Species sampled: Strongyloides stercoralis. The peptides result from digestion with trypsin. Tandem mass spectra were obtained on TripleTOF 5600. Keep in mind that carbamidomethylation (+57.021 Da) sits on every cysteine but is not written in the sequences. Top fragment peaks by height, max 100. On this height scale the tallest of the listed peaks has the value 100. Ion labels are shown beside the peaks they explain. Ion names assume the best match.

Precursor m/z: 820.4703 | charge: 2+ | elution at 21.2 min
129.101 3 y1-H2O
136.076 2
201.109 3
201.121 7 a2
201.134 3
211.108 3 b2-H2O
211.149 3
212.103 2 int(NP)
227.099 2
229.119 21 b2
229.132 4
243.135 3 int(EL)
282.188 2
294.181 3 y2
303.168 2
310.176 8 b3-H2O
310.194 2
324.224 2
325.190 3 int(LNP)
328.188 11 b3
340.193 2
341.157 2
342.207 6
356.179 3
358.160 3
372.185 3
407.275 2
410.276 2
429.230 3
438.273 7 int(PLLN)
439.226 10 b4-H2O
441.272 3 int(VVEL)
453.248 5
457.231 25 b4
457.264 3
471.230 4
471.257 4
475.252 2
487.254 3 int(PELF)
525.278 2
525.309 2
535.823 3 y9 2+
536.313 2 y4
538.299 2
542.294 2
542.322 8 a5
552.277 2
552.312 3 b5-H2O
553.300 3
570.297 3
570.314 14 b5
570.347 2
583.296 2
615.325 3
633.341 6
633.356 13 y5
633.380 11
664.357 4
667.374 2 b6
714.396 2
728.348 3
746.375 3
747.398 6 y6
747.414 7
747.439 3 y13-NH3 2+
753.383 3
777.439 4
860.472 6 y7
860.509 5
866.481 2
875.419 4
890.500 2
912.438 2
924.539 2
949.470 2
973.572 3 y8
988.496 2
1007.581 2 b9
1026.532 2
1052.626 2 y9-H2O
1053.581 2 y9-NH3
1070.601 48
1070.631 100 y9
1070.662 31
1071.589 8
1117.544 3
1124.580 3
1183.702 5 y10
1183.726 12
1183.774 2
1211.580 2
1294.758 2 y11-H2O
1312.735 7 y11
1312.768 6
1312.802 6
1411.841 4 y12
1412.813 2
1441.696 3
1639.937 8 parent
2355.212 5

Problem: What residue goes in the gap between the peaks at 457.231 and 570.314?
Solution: For a gap of 113.083, the match is leucine or isoleucine (L/I), with residue mass 113.084.

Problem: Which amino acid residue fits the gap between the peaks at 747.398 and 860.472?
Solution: For a gap of 113.074, the match is leucine or isoleucine (L/I), with residue mass 113.084.

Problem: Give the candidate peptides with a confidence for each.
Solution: EVVELPLLNPELFK
How sure: 0.99
Competing matches: nothing close

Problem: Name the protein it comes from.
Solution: AAA domain-containing protein (A0A0K0E9K9), residues 150 to 163.

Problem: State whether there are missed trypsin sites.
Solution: No missed sites.

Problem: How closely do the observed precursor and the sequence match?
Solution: Theoretical m/z 820.4689; mass error +1.7 ppm.

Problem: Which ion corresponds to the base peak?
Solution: That's y9 at m/z 1070.631, in other words the last 9 residues (PLLNPELFK), charge 1+.